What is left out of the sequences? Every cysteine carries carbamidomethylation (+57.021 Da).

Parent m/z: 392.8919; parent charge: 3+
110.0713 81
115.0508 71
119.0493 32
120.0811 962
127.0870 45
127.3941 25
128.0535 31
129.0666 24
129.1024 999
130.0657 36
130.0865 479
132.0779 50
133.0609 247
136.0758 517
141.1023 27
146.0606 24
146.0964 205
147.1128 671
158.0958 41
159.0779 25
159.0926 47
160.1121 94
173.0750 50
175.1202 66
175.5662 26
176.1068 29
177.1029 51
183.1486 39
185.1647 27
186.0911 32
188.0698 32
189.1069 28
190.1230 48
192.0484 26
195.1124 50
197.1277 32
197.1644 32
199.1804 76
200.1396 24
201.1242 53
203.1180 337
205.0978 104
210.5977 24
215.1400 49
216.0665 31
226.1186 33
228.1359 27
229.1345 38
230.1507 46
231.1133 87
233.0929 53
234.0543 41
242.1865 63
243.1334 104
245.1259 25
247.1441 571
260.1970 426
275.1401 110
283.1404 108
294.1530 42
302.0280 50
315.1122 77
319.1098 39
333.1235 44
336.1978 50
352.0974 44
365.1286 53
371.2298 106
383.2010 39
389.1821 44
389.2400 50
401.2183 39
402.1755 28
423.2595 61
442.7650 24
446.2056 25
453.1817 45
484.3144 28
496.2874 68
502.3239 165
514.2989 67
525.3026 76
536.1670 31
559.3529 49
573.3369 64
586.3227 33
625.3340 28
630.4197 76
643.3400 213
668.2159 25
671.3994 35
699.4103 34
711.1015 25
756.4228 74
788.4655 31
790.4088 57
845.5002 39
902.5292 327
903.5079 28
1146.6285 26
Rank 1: [+26.0157]-TFGGGTKLEIK, 0.80; else [+26.0157]-TFGGGTKLELK, 0.10
I/L variants: identical fragment masses.
Measured neutral mass: 1175.654 Da
Labelled peaks (best match): 115.0508 is internal GG; 120.0811 is imm F; 129.1024 is y1-H2O; 130.0865 is y1-NH3; 147.1128 is y1; 159.0779 is internal GT; 177.1029 is internal FG-CO; 205.0978 is internal FG; 215.1400 is internal LE-CO; 230.1507 is internal TK; 242.1865 is y2-H2O; 243.1334 is internal LE; 247.1441 is a2; 260.1970 is y2; 275.1401 is b2; 371.2298 is y3-H2O; 389.1821 is b4; 389.2400 is y3; 423.2595 is y8²⁺; 442.7650 is y9-H2O²⁺; 446.2056 is b5; 484.3144 is y4-H2O; 502.3239 is y4; 525.3026 is y10²⁺; 630.4197 is y5; 902.5292 is y9

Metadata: Sample origin: Mus musculus. The protease here was trypsin. Tandem mass spectra were obtained on Q Exactive. Charge deconvolution was applied to those fragments whose charge was readable.